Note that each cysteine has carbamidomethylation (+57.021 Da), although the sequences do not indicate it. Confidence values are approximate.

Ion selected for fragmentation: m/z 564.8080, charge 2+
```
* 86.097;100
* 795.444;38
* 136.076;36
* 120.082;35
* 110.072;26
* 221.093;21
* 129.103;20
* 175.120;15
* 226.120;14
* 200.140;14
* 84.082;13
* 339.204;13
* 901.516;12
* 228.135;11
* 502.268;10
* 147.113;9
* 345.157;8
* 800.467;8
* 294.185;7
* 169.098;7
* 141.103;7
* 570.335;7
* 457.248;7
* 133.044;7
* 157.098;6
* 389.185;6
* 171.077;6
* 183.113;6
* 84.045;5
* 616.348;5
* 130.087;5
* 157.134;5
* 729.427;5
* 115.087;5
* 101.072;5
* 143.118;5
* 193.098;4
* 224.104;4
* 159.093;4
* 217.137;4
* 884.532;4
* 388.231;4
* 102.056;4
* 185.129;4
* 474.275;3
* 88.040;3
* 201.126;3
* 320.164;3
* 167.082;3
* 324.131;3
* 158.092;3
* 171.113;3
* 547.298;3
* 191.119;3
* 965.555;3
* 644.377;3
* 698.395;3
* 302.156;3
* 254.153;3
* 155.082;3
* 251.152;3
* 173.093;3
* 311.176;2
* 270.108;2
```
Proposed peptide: YGLPQLYFK 0.99
Calculated mass: 1127.6015 Da
Error: -0.1 ppm
Matched intensity: 61%
Bond coverage: 8 of 8
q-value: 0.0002
Source protein: Sulfide dehydrogenase (Flavocytochrome c) flavoprotein chain (fccB, A0ABY3Z4M0)
Residues: 386-394
Organism: Streptomyces rimosus
Ions assigned: 84.045 [immonium Q-NH3] | 84.082 [immonium K-NH3] | 86.097 [immonium L/I] | 101.072 [immonium Q] | 120.082 [immonium F] | 129.103 [y1-H2O+] | 130.087 [y1-NH3+] | 136.076 [immonium Y] | 143.118 [GL-CO internal] | 147.113 [y1+] | 171.113 [GL internal] | 193.098 [a2+] | 221.093 [b2+] | 226.120 [PQ internal] | 294.185 [y2+] | 339.204 [LPQ internal] | 457.248 [y3+] | 502.268 [PQLY internal] | 570.335 [y4+] | 698.395 [y5+] | 795.444 [y6+] | 965.555 [y8+]

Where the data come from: Material from Streptomyces rimosus subsp. rimosus was analysed. Experimental condition: material: cells. Enzymatic digestion was performed using trypsin. The mass spectrometer used for acquisition was Q Exactive HF. Fragments with a clear isotope pattern were recalculated as singly charged ions.